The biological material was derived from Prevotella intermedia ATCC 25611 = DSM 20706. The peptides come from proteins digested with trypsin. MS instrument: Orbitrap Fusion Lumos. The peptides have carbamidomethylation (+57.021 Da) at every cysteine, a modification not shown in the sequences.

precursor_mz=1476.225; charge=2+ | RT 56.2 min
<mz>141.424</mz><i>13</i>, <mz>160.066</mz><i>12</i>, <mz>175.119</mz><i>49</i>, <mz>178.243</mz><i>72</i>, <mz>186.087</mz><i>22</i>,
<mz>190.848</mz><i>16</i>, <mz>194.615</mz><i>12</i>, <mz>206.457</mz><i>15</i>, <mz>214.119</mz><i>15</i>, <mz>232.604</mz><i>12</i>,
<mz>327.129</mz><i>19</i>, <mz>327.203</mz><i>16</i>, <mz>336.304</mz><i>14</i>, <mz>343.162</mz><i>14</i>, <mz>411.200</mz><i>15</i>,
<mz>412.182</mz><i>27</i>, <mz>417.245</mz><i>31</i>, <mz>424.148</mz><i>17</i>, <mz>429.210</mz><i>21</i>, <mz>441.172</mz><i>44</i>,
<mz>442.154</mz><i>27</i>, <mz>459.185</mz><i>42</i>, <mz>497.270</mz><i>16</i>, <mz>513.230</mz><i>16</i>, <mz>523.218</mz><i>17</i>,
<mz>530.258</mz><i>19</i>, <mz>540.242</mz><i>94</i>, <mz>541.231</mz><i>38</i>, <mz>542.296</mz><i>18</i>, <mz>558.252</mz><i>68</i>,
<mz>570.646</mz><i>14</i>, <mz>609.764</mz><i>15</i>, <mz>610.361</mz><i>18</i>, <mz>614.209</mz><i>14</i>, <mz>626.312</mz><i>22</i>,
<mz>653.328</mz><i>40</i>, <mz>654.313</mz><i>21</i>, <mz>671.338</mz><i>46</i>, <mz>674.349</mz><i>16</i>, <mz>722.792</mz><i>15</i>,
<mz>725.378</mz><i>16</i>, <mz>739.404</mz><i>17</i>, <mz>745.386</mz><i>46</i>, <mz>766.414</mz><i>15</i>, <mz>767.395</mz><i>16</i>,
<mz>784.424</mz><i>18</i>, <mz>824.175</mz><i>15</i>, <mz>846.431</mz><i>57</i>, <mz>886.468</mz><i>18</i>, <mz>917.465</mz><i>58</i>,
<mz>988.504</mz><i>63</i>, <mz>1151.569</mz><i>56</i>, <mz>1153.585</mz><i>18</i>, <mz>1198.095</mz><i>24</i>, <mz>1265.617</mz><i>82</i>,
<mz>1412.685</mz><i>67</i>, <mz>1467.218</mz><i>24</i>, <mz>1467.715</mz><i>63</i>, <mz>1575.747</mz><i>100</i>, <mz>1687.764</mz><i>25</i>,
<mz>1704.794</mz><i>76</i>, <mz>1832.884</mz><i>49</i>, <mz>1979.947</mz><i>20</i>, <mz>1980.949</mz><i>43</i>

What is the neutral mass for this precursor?
Taking the proton mass 1.00728 off the m/z and then multiplying by 2 gives 2950.435 Da.

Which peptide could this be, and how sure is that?
ESGANVLLTSFKEYFNYAATAQEIER
Confidence in the match: 0.99
Competing matches: none

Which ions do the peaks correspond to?
| m/z | ion |
|---|---|
| 175.119 | y1 |
| 186.087 | int. AN |
| 214.119 | int. NV |
| 327.129 | b4-H2O |
| 327.203 | int. NVL |
| 417.245 | y3 |
| 441.172 | b5-H2O |
| 442.154 | b5-NH3 |
| 459.185 | b5 |
| 530.258 | a6 |
| 540.242 | b6-H2O |
| 541.231 | b6-NH3 |
| 558.252 | b6 |
| 653.328 | b7-H2O |
| 654.313 | b7-NH3 |
| 671.338 | b7 |
| 674.349 | y5 |
| 745.386 | y6 |
| 766.414 | b8-H2O |
| 767.395 | b8-NH3 |
| 784.424 | b8 |
| 846.431 | y7 |
| 917.465 | y8 |
| 988.504 | y9 |
| 1151.569 | y10 |
| 1265.617 | y11 |
| 1412.685 | y12 |
| 1467.218 | p-H2O++ |
| 1467.715 | p-NH3++ |
| 1575.747 | y13 |
| 1687.764 | y14-NH3 |
| 1704.794 | y14 |
| 1832.884 | y15 |
| 1979.947 | y16 |
| 1980.949 | y16 13C |